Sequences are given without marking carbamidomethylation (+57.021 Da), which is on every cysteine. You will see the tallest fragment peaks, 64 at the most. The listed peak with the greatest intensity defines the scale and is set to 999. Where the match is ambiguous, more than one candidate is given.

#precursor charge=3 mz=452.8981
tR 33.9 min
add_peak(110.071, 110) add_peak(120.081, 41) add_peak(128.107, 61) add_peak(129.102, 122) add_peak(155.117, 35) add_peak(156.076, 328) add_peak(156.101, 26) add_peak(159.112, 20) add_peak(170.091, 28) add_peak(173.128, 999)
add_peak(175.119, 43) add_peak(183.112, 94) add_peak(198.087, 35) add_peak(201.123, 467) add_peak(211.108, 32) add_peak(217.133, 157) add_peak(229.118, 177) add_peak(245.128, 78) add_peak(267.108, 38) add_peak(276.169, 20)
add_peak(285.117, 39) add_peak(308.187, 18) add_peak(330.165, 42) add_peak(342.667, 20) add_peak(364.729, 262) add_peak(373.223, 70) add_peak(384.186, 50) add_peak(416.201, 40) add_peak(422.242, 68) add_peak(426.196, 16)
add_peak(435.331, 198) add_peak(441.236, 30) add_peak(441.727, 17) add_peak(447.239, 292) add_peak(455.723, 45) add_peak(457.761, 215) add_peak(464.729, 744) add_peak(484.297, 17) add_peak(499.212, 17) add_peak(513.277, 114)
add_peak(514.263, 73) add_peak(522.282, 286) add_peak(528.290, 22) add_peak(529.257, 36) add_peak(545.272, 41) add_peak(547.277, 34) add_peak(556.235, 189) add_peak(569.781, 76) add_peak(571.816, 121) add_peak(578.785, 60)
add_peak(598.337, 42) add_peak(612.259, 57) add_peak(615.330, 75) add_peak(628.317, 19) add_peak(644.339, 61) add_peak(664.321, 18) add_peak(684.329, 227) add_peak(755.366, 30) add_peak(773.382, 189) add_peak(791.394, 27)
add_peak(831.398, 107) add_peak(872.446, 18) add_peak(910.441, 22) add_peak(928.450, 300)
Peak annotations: y1 at 156.08, y2 at 285.12, y3 at 384.19, y4 at 499.21, y5 at 556.24, y6 at 684.33, y6^2 at 342.67, y7 at 831.40, y7^2 at 416.20, y8 at 928.45, y8^2 at 464.73, y9^2 at 514.26, y10^2 at 578.79, y11^2 at 628.32, b2 at 201.12, b3 at 330.17, y2-18 at 267.11, y8-18 at 910.44, y8-18^2 at 455.72, y10-18^2 at 569.78, b2-18 at 183.11, a2 at 173.13, VE-18 internal at 211.11, PF-28 internal at 217.13, VE internal at 229.12, PF internal at 245.13, FK internal at 276.17, PFK internal at 373.22, PFKGD internal at 545.27, PFKGDV internal at 644.34, immonium H at 110.07, immonium F at 120.08
Possible sequences:
- TVEVPFKGDVEH | 99%
Mods: none
Formula: C61H93N15O20
Theoretical neutral mass: 1355.6721 Da
Precursor mass error: +0.3 ppm
Share of listed intensity explained: 65%
Backbone bonds with an ion: 11 of 11
Organism: Homo sapiens
Precursor neutral mass: 1355.672 Da
Residues whose order the peaks leave open: none

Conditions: The sample originates from Homo sapiens. Fragmentation: HCD.